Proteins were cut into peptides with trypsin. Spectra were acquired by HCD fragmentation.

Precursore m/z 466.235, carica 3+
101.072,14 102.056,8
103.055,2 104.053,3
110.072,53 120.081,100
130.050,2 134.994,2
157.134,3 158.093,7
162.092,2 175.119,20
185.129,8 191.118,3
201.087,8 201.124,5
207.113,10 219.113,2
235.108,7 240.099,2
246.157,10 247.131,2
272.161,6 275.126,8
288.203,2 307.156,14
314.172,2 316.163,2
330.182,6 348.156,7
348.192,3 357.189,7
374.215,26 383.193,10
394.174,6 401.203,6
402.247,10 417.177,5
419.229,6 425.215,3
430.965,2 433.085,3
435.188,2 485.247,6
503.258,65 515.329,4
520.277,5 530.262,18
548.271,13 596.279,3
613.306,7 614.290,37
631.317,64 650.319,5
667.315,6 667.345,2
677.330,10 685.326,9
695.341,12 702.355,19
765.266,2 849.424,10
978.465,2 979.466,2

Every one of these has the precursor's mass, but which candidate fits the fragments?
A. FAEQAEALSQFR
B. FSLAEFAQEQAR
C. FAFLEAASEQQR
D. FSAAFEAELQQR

Best fit: B
Matching b and y ions: 3 for A, 15 for B, 2 for C and 2 for D.

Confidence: 0.99
Peak assignments: 101.072 (Imm-Q), 102.056 (Imm-E), 120.081 (Imm-F), 157.134 (int. LA-CO), 158.093 (y1-NH3), 175.119 (y1), 185.129 (int. LA), 191.118 (int. FA-CO), 201.087 (int. AE), 201.124 (int. SL), 207.113 (a2), 219.113 (int. FA), 235.108 (b2), 246.157 (y2), 272.161 (int. SLA), 307.156 (y5-H2O(2+)), 314.172 (int. LAE), 316.163 (y5(2+)), 330.182 (b3-H2O), 348.156 (int. AEF), 348.192 (b3), 357.189 (y3-NH3), 374.215 (y3), 401.203 (int. SLAE), 419.229 (b4), 425.215 (y7(2+)), 485.247 (y4-H2O), 503.258 (y4), 520.277 (a5), 530.262 (b5-H2O), 548.271 (b5), 613.306 (y5-H2O), 614.290 (y5-NH3), 631.317 (y5), 667.345 (a6), 677.330 (b6-H2O), 685.326 (y6-NH3), 695.341 (b6), 702.355 (y6), 849.424 (y7), 978.465 (y8), 979.466 (y8 M+1)